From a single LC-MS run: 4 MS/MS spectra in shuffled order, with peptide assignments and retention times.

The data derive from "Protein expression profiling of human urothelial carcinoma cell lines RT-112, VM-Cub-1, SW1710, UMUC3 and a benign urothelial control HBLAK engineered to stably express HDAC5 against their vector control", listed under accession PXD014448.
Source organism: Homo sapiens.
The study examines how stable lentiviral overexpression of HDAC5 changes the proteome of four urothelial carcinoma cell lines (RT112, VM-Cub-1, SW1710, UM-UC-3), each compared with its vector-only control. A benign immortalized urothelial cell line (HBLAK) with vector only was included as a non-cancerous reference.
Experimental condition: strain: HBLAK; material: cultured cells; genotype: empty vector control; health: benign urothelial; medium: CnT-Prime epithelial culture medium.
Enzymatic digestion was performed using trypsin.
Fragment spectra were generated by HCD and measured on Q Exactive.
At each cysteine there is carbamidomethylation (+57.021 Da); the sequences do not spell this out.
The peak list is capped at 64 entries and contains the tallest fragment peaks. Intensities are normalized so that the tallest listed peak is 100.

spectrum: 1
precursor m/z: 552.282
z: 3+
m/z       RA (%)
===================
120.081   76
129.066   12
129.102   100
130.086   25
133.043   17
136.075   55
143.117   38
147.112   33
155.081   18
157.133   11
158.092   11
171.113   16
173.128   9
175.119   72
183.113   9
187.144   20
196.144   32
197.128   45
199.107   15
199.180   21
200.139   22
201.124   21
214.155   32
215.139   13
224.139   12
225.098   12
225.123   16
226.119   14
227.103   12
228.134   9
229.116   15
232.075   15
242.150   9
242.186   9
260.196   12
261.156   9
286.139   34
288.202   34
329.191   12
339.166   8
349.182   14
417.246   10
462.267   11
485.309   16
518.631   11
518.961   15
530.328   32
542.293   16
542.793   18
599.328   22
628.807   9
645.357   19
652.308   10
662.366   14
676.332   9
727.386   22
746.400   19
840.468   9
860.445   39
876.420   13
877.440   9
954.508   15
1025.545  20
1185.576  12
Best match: IGDLACANIQHLSSR (99%)
Interpreted peaks:
mz,ion
175.119,y1
349.182,y3
462.267,y4
599.328,y5
727.386,y6
840.468,y7
954.508,y8
1025.545,y9
1185.576,y10
628.807,y11 2+
171.113,b2
286.139,b3
158.092,y1-NH3
143.117,a2
133.043,C(cam) immonium
RT: 34.4 min

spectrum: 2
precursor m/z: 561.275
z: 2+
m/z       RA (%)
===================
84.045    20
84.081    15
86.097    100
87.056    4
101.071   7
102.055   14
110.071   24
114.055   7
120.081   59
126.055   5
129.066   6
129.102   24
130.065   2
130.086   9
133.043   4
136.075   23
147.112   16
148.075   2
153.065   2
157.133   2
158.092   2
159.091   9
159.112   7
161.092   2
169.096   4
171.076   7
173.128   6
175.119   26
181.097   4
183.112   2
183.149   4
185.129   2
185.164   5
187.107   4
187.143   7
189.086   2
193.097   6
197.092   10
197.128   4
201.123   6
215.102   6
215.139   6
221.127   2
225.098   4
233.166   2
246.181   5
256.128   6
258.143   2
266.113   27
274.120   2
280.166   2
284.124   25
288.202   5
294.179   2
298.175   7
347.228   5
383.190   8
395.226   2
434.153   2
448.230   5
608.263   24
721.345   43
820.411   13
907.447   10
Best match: [Acetyl]-ATSVLCCLR (99%)
Interpreted peaks:
mz,ion
175.119,y1
288.202,y2
448.230,y3
608.263,y4
721.345,y5
820.411,y6
907.447,y7
114.055,b1
215.102,b2
158.092,y1-NH3
197.092,b2-H2O
284.124,b3-H2O
383.190,b4-H2O
187.107,a2
161.092,TS-CO internal
171.076,TS-H2O internal
189.086,TS internal
274.120,LC internal
434.153,LCC internal
86.097,L/I immonium
133.043,C(cam) immonium
RT: 80.4 min

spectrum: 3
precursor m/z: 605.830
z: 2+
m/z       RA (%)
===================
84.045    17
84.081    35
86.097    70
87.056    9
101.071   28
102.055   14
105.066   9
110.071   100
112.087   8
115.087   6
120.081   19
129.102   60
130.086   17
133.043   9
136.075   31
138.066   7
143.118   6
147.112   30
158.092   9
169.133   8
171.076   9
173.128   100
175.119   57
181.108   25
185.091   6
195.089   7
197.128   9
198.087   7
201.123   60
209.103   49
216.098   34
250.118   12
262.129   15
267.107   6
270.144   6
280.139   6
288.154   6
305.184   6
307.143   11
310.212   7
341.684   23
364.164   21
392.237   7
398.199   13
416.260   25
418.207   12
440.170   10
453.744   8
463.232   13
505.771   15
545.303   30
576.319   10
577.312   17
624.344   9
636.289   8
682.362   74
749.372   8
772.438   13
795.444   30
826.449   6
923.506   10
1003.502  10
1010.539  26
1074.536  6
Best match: SLSQIHEAAVR (99%)
Interpreted peaks:
mz,ion
175.119,y1
416.260,y4
545.303,y5
682.362,y6
341.684,y6 2+
795.444,y7
923.506,y8
1010.539,y9
505.771,y9 2+
201.123,b2
288.154,b3
398.199,b7 2+
158.092,y1-NH3
453.744,y8-NH3 2+
270.144,b3-H2O
173.128,a2
198.087,SQ-H2O internal
216.098,SQ internal
267.107,HE internal
84.045,E-H2O immonium
86.097,L/I immonium
101.071,Q immonium
102.055,E immonium
110.071,H immonium
112.087,R-NH3 immonium
RT: 20.4 min

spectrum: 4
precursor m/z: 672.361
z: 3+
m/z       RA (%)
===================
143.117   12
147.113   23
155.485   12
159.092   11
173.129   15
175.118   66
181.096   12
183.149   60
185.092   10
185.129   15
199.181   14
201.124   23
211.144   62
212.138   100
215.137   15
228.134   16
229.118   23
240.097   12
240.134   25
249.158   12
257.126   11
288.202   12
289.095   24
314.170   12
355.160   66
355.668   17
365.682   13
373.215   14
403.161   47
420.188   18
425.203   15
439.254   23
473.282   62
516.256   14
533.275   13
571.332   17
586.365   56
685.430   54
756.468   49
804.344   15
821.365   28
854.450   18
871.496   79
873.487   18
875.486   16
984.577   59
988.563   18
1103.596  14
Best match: QQYLCQPLLDAVLANIR (99%)
Interpreted peaks:
mz,ion
175.118,y1
288.202,y2
473.282,y4
586.365,y5
685.430,y6
756.468,y7
871.496,y8
984.577,y9
257.126,b2
420.188,b3
533.275,b4
821.365,b6
240.097,b2-NH3
403.161,b3-NH3
804.344,b6-NH3
183.149,PL-CO internal
185.129,LA internal
201.124,LD-CO internal
211.144,PL internal
228.134,NI internal
229.118,LD internal
289.095,CQ internal
439.254,PLLD internal
RT: 118.9 min